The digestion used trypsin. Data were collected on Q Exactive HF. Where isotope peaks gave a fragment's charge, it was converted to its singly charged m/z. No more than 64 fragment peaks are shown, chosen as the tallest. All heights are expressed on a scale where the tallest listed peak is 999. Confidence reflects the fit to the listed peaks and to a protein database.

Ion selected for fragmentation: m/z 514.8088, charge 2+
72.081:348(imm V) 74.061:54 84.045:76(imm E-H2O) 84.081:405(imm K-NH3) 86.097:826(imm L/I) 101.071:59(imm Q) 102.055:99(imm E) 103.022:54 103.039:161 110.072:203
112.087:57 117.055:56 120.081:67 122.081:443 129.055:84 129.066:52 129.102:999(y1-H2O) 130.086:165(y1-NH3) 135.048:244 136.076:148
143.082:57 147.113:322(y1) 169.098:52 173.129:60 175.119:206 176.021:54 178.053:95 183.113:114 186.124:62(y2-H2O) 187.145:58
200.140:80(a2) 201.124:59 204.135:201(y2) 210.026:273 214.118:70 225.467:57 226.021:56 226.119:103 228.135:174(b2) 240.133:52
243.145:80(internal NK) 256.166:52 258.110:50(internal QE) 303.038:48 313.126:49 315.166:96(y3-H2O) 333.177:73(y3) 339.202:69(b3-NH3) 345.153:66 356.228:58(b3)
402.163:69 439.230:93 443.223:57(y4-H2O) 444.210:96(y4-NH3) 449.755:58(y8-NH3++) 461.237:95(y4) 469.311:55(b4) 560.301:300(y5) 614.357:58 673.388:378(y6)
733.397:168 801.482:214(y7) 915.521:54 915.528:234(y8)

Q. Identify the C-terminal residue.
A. K (lysine).

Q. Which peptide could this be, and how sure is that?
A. INKLVQEGK
Chance of being right: 99%

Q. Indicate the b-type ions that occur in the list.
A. b2, b3 and b4.